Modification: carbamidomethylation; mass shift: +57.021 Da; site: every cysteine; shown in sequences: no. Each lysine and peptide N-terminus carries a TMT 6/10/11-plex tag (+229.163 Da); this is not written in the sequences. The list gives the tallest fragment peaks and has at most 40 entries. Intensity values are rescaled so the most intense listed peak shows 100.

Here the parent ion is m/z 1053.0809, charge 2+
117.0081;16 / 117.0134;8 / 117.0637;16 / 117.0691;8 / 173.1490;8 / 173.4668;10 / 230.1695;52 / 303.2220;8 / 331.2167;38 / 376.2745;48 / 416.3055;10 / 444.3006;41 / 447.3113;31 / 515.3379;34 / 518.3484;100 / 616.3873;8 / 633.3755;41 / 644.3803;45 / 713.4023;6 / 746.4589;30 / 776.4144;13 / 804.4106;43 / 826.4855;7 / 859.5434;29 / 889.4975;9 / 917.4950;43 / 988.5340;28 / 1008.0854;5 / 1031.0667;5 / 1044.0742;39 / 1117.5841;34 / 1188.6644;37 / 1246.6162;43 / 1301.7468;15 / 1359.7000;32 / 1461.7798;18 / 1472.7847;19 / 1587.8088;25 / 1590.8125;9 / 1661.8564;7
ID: TIAECLAEELIN[+0.9840]AAK 99%
Modifications: deamidation on N12
Chemical formula: C86[13C]8H159N19[15N]2O30S
Calculated mass: 2104.1492 Da
Bonds covered: 13 of 14
From protein: 40S ribosomal protein s5-like protein (CTHT_0015350, G0S1Z0)
Observed mass: 2104.147 Da
Order not fixed by the main ion series: none
Assignments: 230.1695: cleaved tag, 303.2220: a1, 331.2167: b1, 376.2745: y1, 416.3055: a2, 444.3006: b2, 447.3113: y2, 515.3379: b3, 518.3484: y3, 616.3873: a4, 633.3755: y4, 644.3803: b4, 746.4589: y5, 776.4144: a5, 804.4106: b5, 859.5434: y6, 889.4975: a6, 917.4950: b6, 988.5340: b7, 1044.0742: p-H2O^2, 1188.6644: y9, 1246.6162: b9, 1301.7468: y10, 1359.7000: b10, 1461.7798: y11, 1472.7847: b11, 1587.8088: b12, 1590.8125: y12, 1661.8564: y13

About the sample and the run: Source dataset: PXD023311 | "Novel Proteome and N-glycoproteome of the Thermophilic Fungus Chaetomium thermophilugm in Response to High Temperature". Sample source (organism): Thermochaetoides thermophila. Recorded for this sample: strain: CGMCC 3.17990; material: mycelium; medium: CCM medium; time: 3 days growth; temperature: 30, 50 and 55 °C mixed in one TMT set; fraction: 12. Digestion enzyme: trypsin. Instrument: Q Exactive Plus; fragmentation: HCD.